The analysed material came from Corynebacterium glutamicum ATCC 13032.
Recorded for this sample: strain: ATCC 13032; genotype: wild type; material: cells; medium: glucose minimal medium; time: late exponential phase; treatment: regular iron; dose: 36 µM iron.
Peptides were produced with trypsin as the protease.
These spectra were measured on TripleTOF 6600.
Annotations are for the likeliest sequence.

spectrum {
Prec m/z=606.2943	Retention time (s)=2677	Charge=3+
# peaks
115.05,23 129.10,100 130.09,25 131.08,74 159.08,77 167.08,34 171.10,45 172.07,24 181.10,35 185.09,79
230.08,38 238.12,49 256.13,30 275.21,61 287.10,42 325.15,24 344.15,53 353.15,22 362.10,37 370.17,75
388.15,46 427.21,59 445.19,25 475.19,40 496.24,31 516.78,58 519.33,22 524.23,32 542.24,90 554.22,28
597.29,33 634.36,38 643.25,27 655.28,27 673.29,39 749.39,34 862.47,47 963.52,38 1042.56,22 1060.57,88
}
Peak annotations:
y2: 275.21
y4: 519.33
y5: 634.36
y6: 749.39
y7: 862.47
y8: 963.52
y9: 1060.57
b2: 159.08
b5: 388.15
y1-H2O: 129.10
y9-H2O: 1042.56
b7-H2O: 554.22
a2: 131.08
GGG internal: 172.07
GGD internal: 230.08
PSA-H2O internal: 238.12
PSA internal: 256.13
GGGD internal: 287.10
LDD internal: 344.15
DDM internal: 362.10
LDDM internal: 475.19
PTLDDM internal: 673.29
Top hit: TGGGDPSANPTLDDMIKK
Assignment confidence: 99%
Modifications: none
Calculated monoisotopic mass: 1815.8673 Da
From protein: Probable transcriptional regulatory protein Cgl1663/cg1872 (Cgl1663, Q8NPZ8)
Observed mass: 1815.861 Da
Order not shown by the fragments: T1-G2, G3-D5, P6-N9, M15-I16